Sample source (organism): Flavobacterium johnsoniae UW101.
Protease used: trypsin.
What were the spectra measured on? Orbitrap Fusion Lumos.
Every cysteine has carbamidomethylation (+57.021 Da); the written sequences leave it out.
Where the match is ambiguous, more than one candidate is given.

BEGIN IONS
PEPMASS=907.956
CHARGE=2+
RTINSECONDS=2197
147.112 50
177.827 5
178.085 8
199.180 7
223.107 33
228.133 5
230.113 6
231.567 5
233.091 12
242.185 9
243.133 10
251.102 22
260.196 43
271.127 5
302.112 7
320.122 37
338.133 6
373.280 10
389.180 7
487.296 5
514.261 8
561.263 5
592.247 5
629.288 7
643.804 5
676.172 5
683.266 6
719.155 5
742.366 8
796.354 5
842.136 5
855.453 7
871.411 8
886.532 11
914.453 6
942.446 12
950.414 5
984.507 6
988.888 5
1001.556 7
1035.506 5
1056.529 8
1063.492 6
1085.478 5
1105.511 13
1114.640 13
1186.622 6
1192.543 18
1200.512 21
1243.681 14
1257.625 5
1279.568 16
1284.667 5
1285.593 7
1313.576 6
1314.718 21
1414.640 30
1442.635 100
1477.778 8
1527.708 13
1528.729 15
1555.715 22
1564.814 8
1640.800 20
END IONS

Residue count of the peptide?
15 amino acid residues.

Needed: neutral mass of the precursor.
Neutral mass = 2 × (m/z − 1.00728) = 1813.897 Da.

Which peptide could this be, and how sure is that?
YSSYAEIDRDLEILK (confidence 99%)

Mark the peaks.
{"147.112": "y1+", "223.107": "a2+", "233.091": "b2-H2O+", "242.185": "y2-H2O+", "243.133": "EI internal", "251.102": "b2+", "260.196": "y2+", "320.122": "b3-H2O+", "338.133": "b3+", "373.280": "y3+", "514.261": "EIDR internal", "592.247": "b10-NH3++", "683.266": "b6-H2O+", "886.532": "y7+", "1001.556": "y8+", "1085.478": "b9+", "1114.640": "y9+", "1200.512": "b10+", "1243.681": "y10+", "1314.718": "y11+", "1414.640": "a12+", "1442.635": "b12+", "1477.778": "y12+", "1555.715": "b13+", "1564.814": "y13+"}